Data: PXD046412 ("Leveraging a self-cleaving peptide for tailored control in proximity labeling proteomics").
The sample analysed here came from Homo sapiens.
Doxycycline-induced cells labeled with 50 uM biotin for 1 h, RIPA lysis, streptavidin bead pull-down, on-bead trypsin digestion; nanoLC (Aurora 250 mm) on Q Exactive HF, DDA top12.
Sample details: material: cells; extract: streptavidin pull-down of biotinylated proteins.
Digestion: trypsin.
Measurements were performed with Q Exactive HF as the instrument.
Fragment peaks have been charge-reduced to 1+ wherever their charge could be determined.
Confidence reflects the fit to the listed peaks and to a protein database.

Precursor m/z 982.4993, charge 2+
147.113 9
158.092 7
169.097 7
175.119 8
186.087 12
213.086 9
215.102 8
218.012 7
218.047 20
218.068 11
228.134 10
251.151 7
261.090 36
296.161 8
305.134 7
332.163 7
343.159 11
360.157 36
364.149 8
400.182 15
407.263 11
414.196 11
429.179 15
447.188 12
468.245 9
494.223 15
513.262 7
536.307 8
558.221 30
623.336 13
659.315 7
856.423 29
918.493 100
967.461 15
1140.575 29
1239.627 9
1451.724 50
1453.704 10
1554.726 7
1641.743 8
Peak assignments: 147.113 y(1) | 856.423 y(7) | 1140.575 y(10) | 1239.627 y(11) | 1451.724 y(13) | 215.102 b(2) | 513.262 b(5) | 967.461 y(8)-NH3 | 343.159 int. DIN | 414.196 int. DINA | 468.245 int. PDVGV
Interpretation: VDINAPDVGVQGPDW(kyn)HLK (prob. 0.35)
Precursor neutral mass: 1962.984 Da